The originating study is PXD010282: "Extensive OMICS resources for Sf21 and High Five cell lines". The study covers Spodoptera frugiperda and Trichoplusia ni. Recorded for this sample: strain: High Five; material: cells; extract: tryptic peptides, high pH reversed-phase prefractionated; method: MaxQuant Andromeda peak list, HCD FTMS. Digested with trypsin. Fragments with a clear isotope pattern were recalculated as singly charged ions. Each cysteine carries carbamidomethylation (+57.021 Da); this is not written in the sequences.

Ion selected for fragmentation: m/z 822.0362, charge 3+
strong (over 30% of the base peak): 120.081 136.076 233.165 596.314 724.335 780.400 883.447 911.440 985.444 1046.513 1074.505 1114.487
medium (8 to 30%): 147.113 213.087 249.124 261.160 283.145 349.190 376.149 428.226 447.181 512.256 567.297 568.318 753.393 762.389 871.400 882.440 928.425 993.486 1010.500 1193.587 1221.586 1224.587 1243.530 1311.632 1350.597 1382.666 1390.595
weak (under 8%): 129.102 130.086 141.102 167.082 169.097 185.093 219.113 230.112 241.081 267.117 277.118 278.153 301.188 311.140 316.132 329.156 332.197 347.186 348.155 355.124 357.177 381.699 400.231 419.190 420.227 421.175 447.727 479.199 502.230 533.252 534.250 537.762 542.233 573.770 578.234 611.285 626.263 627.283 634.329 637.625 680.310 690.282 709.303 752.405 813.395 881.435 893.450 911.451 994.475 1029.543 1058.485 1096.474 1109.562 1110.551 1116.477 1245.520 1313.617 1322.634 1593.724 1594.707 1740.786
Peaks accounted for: Imm-F = 120.081; y1-H2O = 129.102; y1-NH3 = 130.086; Imm-Y = 136.076; PA-CO internal = 141.102; y1 = 147.113; PS-H2O internal = 167.082; PA internal = 169.097; PS internal = 185.093; PD internal = 213.087; FE-CO internal = 249.124; FE internal = 277.118; y2 = 278.153; YF-CO internal = 283.145; YF internal = 311.140; PSM internal = 316.132; b3 = 329.156; b7^2+ = 347.186; y3 = 349.190; PDY internal = 376.149; b8-H2O^2+ = 381.699; a4 = 400.231; b4 = 428.226; PSMY internal = 479.199; y4 = 512.256; b10^2+ = 537.762; a6 = 568.318; b6 = 596.314; b11^2+ = 611.285; PSMYF internal = 626.263; y5 = 627.283; y6 = 724.335; a8 = 752.405; b8-H2O = 762.389; b8 = 780.400; y7 = 871.400; a9 = 883.447; b9 = 911.440; y8 = 928.425; y9 = 985.444; a10 = 1046.513; b10 = 1074.505; y10-H2O = 1096.474; y10 = 1114.487; b11 = 1221.586; y11 = 1243.530; y12 = 1390.595; b16 = 1740.786
ID: GRDVPAPSMYFEEGGFPDYAMK [firm]
Elemental formula: C111H158N26O34S2
Theoretical neutral mass: 2463.0875 Da
Precursor error: -0.3 ppm
Explained intensity: 69%
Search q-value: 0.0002
Precursor neutral mass: 2463.087 Da